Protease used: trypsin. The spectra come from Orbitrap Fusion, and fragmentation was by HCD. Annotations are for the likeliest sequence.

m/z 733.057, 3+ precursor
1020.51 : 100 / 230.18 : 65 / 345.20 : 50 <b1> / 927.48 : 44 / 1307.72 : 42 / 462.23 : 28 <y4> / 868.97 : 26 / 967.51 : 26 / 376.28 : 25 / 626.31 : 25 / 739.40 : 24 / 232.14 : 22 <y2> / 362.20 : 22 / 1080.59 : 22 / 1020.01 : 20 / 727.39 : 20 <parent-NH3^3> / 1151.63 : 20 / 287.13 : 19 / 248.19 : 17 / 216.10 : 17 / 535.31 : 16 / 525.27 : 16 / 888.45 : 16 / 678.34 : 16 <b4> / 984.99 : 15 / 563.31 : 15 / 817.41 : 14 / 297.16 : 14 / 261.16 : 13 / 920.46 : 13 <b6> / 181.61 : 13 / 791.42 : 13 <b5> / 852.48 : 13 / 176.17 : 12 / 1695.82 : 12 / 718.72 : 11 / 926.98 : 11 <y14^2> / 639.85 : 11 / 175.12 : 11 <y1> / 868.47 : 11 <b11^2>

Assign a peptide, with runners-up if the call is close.
(+229.16)-N(+0.98)GEFIEITEK(+229.16)DTEGR - 99%

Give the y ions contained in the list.
y1, y2, y4 and y14.